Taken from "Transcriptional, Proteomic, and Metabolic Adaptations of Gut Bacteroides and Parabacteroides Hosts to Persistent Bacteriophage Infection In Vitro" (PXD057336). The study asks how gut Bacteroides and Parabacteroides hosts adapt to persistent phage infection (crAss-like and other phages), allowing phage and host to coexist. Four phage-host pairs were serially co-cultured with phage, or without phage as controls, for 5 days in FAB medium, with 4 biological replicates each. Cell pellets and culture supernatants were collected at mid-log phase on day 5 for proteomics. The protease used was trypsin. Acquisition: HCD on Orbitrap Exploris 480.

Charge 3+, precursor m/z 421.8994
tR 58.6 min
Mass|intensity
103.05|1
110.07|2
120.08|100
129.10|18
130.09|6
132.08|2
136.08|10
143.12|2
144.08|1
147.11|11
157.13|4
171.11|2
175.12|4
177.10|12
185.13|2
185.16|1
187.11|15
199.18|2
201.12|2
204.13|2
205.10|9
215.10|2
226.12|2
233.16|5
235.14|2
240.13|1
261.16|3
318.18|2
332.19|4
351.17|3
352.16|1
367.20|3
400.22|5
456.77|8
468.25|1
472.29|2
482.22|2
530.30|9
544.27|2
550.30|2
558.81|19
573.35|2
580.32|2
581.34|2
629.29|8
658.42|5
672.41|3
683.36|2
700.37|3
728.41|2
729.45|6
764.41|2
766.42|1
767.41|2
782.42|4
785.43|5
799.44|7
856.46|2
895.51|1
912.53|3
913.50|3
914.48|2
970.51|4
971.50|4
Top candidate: FGFIVRPDANK
Match confidence: 0.99
Elemental formula: C59H90N16O15
Calculated monoisotopic mass: 1262.6772 Da
Precursor mass error: -0.6 ppm
Explained intensity: 64%
Backbone bonds with an ion: 9 of 10
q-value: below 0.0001
Protein match: Large ribosomal subunit protein uL23 (rplW, A0A139L2V9)
Protein positions: 24-34
Species: Bacteroides intestinalis
Order not shown by the fragments: P7-D8
Annotated peaks: {"y1 +K": 147.11, "y2 +N": 261.16, "y3 +A": 332.19, "y5 +PD": 544.27, "y6 +R": 700.37, "y7 +V": 799.44, "y7^2": 400.22, "y8 +I": 912.53, "y8^2": 456.77, "y9^2 +F": 530.30, "y10^2 +G": 558.81, "b2 +FG": 205.10, "b3 +F": 352.16, "y1-H2O": 129.10, "y1-NH3": 130.09, "y7-NH3": 782.42, "y8-NH3": 895.51, "y10-NH3^2": 550.30, "a2": 177.10, "GFI internal": 318.18, "VRPD internal": 468.25, "immonium F": 120.08}